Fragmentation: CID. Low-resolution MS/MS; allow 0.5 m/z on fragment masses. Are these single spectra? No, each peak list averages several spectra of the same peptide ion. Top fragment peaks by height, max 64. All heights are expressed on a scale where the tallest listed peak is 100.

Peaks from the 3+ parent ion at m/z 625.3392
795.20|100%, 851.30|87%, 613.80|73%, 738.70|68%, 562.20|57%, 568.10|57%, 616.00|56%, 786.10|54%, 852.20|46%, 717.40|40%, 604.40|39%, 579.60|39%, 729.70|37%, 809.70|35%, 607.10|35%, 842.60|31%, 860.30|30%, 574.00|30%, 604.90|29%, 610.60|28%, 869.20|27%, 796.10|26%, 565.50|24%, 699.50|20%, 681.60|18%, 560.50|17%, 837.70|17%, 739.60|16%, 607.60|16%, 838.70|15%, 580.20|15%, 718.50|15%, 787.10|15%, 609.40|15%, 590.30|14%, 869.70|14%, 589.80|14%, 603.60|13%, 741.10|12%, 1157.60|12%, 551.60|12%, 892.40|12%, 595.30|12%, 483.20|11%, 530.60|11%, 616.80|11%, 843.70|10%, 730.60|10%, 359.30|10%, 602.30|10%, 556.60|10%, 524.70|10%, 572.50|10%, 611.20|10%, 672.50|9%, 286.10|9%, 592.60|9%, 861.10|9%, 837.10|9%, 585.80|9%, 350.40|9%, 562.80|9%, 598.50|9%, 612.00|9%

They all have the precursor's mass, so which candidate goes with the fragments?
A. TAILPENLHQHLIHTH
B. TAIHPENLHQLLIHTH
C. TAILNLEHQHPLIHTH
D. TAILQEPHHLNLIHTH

C (TAILNLEHQHPLIHTH). How many b and y ions does each candidate match? 10 for A, 9 for B, 14 for C and 8 for D.

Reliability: 0.99
Annotated peaks:
* 286.10 = b3
* 359.30 = y6++
* 530.60 = y13+++
* 560.50 = y9++
* 568.10 = y14+++
* 579.60 = b10++
* 602.30 = y5-H2O
* 609.40 = b6-NH3
* 681.60 = y11++
* 717.40 = y6
* 718.50 = y6 13C
* 738.70 = y12++
* 741.10 = b13++
* 795.20 = y13++
* 809.70 = b14++
* 851.30 = y14++ or b15-H2O++
* 860.30 = b15++
* 892.40 = b8
* 1157.60 = b10